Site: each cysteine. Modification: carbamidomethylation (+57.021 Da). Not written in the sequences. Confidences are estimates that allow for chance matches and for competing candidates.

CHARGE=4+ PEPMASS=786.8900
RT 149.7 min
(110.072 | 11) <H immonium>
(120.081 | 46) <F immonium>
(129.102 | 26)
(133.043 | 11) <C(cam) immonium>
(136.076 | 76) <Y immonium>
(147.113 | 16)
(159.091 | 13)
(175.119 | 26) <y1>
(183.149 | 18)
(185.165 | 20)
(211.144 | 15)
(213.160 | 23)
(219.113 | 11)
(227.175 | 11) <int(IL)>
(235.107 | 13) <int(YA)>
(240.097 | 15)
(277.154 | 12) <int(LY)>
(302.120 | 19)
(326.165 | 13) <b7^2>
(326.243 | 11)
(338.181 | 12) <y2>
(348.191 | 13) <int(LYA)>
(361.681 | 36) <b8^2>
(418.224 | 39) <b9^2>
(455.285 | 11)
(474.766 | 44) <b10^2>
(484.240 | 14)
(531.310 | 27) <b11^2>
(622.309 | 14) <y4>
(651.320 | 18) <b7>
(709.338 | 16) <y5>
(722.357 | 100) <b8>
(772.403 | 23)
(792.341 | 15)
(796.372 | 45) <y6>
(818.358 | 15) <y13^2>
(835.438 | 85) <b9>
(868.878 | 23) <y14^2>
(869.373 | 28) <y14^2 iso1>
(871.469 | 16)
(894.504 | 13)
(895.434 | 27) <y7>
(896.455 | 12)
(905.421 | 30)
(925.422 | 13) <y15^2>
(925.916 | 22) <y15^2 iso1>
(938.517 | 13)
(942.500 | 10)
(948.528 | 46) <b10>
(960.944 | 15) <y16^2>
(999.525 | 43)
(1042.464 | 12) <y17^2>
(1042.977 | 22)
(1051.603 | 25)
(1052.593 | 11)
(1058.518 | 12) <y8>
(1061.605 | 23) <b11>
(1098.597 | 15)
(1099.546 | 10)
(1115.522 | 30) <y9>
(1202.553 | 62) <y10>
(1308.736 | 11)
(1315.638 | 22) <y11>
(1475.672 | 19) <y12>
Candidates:
1) HGAINSAAILLYALTCCISGYVSSHFYR [0.99]
Mods: only the fixed ones; Molecular formula: C141H214N38O40S2; Mass error: -0.4 ppm; Explained intensity: 68%; Bond coverage: 20 of 27; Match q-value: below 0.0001; Organism: Mus musculus; Measured neutral mass: 3143.531 Da; Order not shown by the fragments: H1-A7, H25-F26
Likely also present: VILEPLTGDLPIVGAVSMFFIK, 3+, precursor 787.12. Ions: y1 147.113, b2 213.160, b3 326.243, b4 455.285, y6 772.403, y7 871.469, b9 938.517, y9 999.525, b10 1051.603, y10 1098.597, y12 1308.736

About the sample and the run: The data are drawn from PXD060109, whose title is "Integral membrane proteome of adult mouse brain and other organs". Organism of origin: Mus musculus. Digestion of the proteins employed trypsin.